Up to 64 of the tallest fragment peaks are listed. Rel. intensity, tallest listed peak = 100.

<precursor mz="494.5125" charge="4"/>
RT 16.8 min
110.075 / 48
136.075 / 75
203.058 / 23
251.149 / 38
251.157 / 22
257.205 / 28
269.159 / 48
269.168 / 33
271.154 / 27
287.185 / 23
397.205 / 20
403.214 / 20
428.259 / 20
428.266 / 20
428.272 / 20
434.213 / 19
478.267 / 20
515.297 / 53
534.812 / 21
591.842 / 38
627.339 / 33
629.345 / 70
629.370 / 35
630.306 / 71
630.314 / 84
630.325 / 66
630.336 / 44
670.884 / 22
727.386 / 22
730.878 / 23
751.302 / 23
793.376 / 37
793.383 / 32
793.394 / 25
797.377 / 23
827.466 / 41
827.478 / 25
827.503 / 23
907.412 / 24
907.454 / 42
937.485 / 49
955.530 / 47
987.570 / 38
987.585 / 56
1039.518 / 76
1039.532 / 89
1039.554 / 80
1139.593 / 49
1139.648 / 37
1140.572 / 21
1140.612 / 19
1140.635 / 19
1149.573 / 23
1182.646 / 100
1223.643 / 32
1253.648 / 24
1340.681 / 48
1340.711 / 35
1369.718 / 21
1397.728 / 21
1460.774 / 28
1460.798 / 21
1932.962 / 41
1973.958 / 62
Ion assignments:
y2 +HL 269.159
y7 827.466
y8 +Q 955.530
y8^2 478.267
y9^2 +I 534.812
y10 +N 1182.646
y10^2 591.842
y12 +DY 1460.774
y12^2 730.878
b4 428.259
b5 +S 515.297
b6 +D 630.325
b7 +Y 793.383
b7^2 397.205
b8 +N 907.412
a3 287.185
imm Y 136.075
Assignment: GRTLSDYNIQKESTLHL, probability 0.99
Mods: none | Molecular formula: C85H139N25O29 | Share of listed intensity explained: 28% | Cleavages seen: 8 of 16 | Measured neutral mass: 1974.021 Da

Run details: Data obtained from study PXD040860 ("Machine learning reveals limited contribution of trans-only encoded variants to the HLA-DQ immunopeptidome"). The sample material stems from Homo sapiens. Recorded for this sample: run type: fraction series; strain: IHW09023; material: HLA-homozygous B lymphoblastoid cells; medium: RPMI with 15% fetal bovine serum and sodium pyruvate; extract: HLA-DQ-bound peptides (SPVL3 antibody affinity eluate); fraction: RP-HPLC fraction 21. Proteolytic digestion was not part of the sample preparation. The data come from TripleTOF 5600.